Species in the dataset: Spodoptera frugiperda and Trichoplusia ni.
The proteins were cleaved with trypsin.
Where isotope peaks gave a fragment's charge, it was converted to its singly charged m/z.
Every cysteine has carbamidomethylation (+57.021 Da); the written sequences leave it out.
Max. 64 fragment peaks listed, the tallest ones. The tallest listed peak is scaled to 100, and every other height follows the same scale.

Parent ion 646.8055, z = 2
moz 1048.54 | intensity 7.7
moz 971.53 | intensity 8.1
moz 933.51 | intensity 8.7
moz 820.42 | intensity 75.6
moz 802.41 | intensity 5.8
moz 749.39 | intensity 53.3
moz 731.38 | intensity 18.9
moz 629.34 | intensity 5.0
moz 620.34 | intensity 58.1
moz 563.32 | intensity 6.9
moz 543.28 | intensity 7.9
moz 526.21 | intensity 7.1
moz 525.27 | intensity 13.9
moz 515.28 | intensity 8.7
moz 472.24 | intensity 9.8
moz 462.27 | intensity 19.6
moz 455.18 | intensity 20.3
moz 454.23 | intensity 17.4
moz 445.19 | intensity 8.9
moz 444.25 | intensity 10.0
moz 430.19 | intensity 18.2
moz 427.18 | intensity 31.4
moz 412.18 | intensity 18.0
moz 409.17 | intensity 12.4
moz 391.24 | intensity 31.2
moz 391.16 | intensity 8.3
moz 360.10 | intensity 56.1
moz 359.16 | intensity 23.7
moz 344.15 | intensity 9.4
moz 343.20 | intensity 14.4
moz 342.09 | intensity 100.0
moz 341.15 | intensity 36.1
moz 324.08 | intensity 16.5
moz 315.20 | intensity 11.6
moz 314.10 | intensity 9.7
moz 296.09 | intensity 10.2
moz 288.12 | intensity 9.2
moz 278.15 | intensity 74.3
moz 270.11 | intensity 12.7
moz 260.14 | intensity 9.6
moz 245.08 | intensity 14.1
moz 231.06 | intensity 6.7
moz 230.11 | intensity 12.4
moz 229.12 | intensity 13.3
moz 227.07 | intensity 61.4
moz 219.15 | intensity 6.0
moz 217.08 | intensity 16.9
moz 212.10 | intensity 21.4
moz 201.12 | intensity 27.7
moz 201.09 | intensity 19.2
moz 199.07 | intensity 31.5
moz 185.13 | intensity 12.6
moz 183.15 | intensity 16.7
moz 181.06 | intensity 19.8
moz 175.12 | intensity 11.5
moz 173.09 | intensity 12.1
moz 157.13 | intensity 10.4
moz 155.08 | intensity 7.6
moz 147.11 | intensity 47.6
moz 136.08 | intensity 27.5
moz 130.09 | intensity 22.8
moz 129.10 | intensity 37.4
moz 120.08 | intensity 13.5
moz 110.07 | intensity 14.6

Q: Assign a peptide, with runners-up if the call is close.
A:
1. EDDLAEGTAIMK, 99%

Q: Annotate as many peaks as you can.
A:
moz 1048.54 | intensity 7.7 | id y10
moz 971.53 | intensity 8.1 | id unknown
moz 933.51 | intensity 8.7 | id y9
moz 820.42 | intensity 75.6 | id y8
moz 802.41 | intensity 5.8 | id y8-H2O
moz 749.39 | intensity 53.3 | id y7
moz 731.38 | intensity 18.9 | id y7-H2O
moz 629.34 | intensity 5.0 | id unknown
moz 620.34 | intensity 58.1 | id y6
moz 563.32 | intensity 6.9 | id y5
moz 543.28 | intensity 7.9 | id unknown
moz 526.21 | intensity 7.1 | id unknown
moz 525.27 | intensity 13.9 | id unknown
moz 515.28 | intensity 8.7 | id unknown
moz 472.24 | intensity 9.8 | id unknown
moz 462.27 | intensity 19.6 | id y4
moz 455.18 | intensity 20.3 | id b4-H2O
moz 454.23 | intensity 17.4 | id unknown
moz 445.19 | intensity 8.9 | id unknown
moz 444.25 | intensity 10.0 | id unknown
moz 430.19 | intensity 18.2 | id unknown
moz 427.18 | intensity 31.4 | id unknown
moz 412.18 | intensity 18.0 | id unknown
moz 409.17 | intensity 12.4 | id unknown
moz 391.24 | intensity 31.2 | id y3
moz 391.16 | intensity 8.3 | id unknown
moz 360.10 | intensity 56.1 | id b3
moz 359.16 | intensity 23.7 | id internal AEGT
moz 344.15 | intensity 9.4 | id internal DDL
moz 343.20 | intensity 14.4 | id internal GTAI
moz 342.09 | intensity 100.0 | id b3-H2O
moz 341.15 | intensity 36.1 | id unknown
moz 324.08 | intensity 16.5 | id unknown
moz 315.20 | intensity 11.6 | id unknown
moz 314.10 | intensity 9.7 | id unknown
moz 296.09 | intensity 10.2 | id unknown
moz 288.12 | intensity 9.2 | id internal EGT
moz 278.15 | intensity 74.3 | id y2
moz 270.11 | intensity 12.7 | id internal EGT-H2O
moz 260.14 | intensity 9.6 | id y2-H2O
moz 245.08 | intensity 14.1 | id b2
moz 231.06 | intensity 6.7 | id internal DD
moz 230.11 | intensity 12.4 | id internal GTA
moz 229.12 | intensity 13.3 | id internal DL
moz 227.07 | intensity 61.4 | id b2-H2O
moz 219.15 | intensity 6.0 | id unknown
moz 217.08 | intensity 16.9 | id a2
moz 212.10 | intensity 21.4 | id internal GTA-H2O
moz 201.12 | intensity 27.7 | id internal DL-CO
moz 201.09 | intensity 19.2 | id internal AE
moz 199.07 | intensity 31.5 | id unknown
moz 185.13 | intensity 12.6 | id internal LA
moz 183.15 | intensity 16.7 | id unknown
moz 181.06 | intensity 19.8 | id unknown
moz 175.12 | intensity 11.5 | id unknown
moz 173.09 | intensity 12.1 | id internal TA
moz 157.13 | intensity 10.4 | id internal LA-CO
moz 155.08 | intensity 7.6 | id internal TA-H2O
moz 147.11 | intensity 47.6 | id y1
moz 136.08 | intensity 27.5 | id unknown
moz 130.09 | intensity 22.8 | id y1-NH3
moz 129.10 | intensity 37.4 | id y1-H2O
moz 120.08 | intensity 13.5 | id unknown
moz 110.07 | intensity 14.6 | id unknown

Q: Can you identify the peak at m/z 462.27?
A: That peak, m/z 462.27, is y4: the last 4 residues (AIMK), charge 1+.

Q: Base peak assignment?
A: m/z 342.09 = b3-H2O; the first 3 residues (EDD), charge 1+ after loss of water.

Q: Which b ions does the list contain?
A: b2 and b3.